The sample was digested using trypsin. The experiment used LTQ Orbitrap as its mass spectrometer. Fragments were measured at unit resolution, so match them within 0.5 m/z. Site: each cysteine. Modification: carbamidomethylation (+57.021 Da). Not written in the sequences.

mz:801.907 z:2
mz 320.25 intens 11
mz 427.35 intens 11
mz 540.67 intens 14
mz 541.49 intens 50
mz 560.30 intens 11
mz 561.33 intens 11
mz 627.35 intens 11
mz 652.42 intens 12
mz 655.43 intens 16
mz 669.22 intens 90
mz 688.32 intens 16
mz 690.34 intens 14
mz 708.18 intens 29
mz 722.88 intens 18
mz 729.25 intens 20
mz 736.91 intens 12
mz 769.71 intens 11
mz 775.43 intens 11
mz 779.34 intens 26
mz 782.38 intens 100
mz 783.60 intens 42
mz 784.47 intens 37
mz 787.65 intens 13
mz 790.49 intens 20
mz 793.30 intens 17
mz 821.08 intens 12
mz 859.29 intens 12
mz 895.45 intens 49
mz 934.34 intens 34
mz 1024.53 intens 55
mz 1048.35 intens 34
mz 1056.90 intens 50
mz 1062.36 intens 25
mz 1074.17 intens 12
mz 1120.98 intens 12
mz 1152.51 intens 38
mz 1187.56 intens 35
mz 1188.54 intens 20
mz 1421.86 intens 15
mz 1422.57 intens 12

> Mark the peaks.
427.35: y3 +FVR(+6.02), 669.22: y5 +QN, 782.38: y6 +I, 895.45: y7 +I, 1024.53: y8 +E, 1152.51: y9 +Q, 708.18: b6, 934.34: b8 +II, 1062.36: b9 +Q, 1422.57: b12 +NFV

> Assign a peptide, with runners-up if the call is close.
FGDMQEIIQNFVR(+6.02) [secure, 99%]

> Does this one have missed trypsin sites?
Missed sites: 0.

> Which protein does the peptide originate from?
Protein NDRG2 (Ndrg2, Q9QYG0), residues 85 to 97 (not unique: other genes encoding it, 1).